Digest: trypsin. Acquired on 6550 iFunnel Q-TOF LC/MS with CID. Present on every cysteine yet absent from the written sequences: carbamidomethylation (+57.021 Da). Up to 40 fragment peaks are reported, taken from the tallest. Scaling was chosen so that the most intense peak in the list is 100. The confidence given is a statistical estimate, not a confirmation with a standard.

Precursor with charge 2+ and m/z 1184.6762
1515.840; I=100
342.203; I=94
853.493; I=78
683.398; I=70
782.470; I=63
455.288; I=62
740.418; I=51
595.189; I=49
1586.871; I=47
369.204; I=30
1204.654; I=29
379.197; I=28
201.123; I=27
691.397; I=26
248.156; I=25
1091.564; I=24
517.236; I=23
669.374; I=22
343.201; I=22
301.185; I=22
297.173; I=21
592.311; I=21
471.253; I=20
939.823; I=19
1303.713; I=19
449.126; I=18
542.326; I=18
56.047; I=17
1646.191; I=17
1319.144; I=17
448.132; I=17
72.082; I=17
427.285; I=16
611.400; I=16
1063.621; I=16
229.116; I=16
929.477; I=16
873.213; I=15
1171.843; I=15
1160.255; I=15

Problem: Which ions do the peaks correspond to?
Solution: 248.16 = y2 | 379.20 = y3 | 592.31 = y6 | 1091.56 = y11 | 1204.65 = y12 | 1515.84 = y15 | 1586.87 = y16 | 229.12 = b2 | 342.20 = b3 | 455.29 = b4 | 683.40 = b6 | 782.47 = b7 | 853.49 = b8 | 1063.62 = b10 | 201.12 = a2 | 72.08 = immonium V

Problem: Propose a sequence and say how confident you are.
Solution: DILLLDVAPLTLGIETVGGVMTK (firm, 99%)